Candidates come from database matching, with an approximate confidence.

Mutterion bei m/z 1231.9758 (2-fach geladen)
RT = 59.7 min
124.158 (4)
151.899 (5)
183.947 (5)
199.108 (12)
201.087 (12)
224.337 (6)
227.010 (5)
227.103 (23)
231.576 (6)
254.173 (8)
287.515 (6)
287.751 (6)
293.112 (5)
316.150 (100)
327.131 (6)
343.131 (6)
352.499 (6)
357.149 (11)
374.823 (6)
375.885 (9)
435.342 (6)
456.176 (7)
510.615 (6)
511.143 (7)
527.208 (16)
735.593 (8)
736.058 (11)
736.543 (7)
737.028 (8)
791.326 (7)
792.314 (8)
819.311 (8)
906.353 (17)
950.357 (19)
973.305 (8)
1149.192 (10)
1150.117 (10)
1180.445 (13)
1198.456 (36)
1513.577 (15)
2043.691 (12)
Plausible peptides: {"PDNEAYEMPSEEGYQDYEPEA": 0.90}
Modified residues: none | Calculated mass: 2461.9380 Da | Precursor mass error: -0.4 ppm | Intensity explained: 39% | Backbone bonds with an ion: 6 of 20 | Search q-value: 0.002 | Neutral mass: 2461.937 Da | Residues the ladder does not order: P1-N3, Y6-E7, P9-E18, P19-A21
Assignments: 201.087 is y2-H2O | 316.150 is y3 | 327.131 is b3 | 456.176 is b4 | 527.208 is b5 | 791.326 is a7 | 819.311 is b7 | 950.357 is b8 | 1513.577 is y13

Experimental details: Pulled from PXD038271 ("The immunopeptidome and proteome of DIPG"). Derived from Homo sapiens. Immunopeptidomics of patient-derived diffuse intrinsic pontine glioma (DIPG) cell lines to find HLA class I-presented peptide targets for immunotherapy. Four HLA-A*02:01-positive cell lines were lysed and HLA complexes captured sequentially, first with the anti-HLA-A2 antibody BB7.2, then with the pan class I antibody W6/32, giving one run per antibody per line. Sample preparation did not include digestion with a protease.